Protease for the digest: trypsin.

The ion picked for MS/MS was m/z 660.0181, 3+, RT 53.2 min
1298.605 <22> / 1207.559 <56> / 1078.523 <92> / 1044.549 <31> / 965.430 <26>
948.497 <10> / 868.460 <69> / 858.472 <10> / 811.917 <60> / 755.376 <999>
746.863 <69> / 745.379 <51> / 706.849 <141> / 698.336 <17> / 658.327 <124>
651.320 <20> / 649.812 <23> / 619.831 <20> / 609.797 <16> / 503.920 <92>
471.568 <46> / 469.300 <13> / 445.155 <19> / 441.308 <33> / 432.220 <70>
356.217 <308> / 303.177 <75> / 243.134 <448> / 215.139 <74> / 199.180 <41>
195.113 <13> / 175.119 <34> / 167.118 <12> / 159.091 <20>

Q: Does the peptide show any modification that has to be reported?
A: No modification to report.

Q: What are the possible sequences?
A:
1) LELIPPPPRPYGTDEQR (almost certain)

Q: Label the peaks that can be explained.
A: y13(2+) 755.376; b2 243.134; b3 356.217; y12(2+) 706.849; y11(2+) 658.327; y2 303.177; a2 215.139; y3 432.220; y13-NH3(2+) 746.863; y15(2+) 868.460; y14(2+) 811.917; y1 175.119; a4 441.308; y8 965.430; y11-NH3(2+) 649.812; y11-NH3 1298.605; y12-NH3(2+) 698.336; y10(2+) 609.797; int PP 195.113; b4 469.300; int PP-CO 167.118

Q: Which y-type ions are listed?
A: y1, y2, y3, y8, y10, y11, y12, y13, y14 and y15.

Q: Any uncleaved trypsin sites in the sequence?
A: None were missed.